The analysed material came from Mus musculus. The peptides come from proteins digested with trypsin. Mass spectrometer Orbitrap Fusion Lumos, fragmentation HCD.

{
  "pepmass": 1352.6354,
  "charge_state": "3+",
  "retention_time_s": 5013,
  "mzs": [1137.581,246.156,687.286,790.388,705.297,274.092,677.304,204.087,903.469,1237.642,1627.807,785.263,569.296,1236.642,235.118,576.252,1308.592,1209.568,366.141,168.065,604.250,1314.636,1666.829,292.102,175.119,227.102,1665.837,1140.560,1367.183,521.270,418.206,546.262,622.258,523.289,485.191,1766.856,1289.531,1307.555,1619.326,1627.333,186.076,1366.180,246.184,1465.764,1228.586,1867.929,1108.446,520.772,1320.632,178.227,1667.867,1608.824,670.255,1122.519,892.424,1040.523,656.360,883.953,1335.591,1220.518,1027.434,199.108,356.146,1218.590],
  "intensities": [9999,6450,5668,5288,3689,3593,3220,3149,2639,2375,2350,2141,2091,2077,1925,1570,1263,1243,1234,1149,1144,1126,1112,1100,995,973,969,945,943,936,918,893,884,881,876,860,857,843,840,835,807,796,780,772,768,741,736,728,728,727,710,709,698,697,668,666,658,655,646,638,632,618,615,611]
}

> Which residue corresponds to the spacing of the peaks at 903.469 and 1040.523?
The observed gap, 137.054, agrees with the residue mass of histidine (H), 137.059.

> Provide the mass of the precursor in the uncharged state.
4054.884 Da [(m/z − 1.00728) × 3].

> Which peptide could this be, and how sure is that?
{"EPSGNHT(ph)PPQLSPSLSQSTYTTGGSLDVPHIIMQGDAR": "95%"}

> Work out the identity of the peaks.
175.119,y1
199.108,a2
227.102,b2
235.118,PH internal
246.156,y2
418.206,y4
485.191,b5
520.772,y9++
521.270,y9++ isotope
523.289,PPQLS internal
546.262,y5
569.296,y10++
604.250,b6-H2O
622.258,b6
677.304,y6
705.297,b7-H3PO4
785.263,b7-H2O
790.388,y7
883.953,y17++
903.469,y8
1040.523,y9
1137.581,y10
1220.518,b11-H2O
1236.642,y11
1237.642,y11 isotope
1307.555,b12-H2O
1366.180,y26++
1608.824,y15
1627.333,y31++
1665.837,y16
1666.829,y16 isotope
1867.929,y18